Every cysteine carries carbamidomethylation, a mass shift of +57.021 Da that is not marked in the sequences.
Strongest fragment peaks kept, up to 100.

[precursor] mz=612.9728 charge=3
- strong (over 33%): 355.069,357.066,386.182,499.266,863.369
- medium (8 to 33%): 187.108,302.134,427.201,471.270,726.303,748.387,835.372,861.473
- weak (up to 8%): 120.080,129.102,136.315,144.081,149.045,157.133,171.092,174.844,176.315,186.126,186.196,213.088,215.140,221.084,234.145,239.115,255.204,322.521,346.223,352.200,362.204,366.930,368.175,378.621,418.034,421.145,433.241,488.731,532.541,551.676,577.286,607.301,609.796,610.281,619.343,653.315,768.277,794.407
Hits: {"[Gln->pyro-Glu]-QAREEEHILESVAQSK": "99%"}
Calculated mass: 1835.9014 Da
Precursor error: -2.6 ppm
Share of listed intensity explained: 35%
Cleavages seen: 9 of 15
Fragment annotation: 129.102 (y1-H2O) | 234.145 (y2) | 362.204 (y3) | 433.241 (y4) | 488.731 (b8²⁺) | 607.301 (precursor-NH3³⁺) | 609.796 (b10²⁺) | 619.343 (y6) | 653.315 (b11²⁺) | 726.303 (b6) | 748.387 (y7) | 835.372 (a7) | 861.473 (y8) | 863.369 (b7)

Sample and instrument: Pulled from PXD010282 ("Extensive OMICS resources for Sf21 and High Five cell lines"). The study's record names Spodoptera frugiperda and Trichoplusia ni. The sample: strain: High Five; material: cells; extract: tryptic peptides, high pH reversed-phase prefractionated; method: MaxQuant Andromeda peak list, HCD FTMS. The protease used was trypsin. Processing: isotope clusters collapsed and converted to charge 1; other peaks left as measured.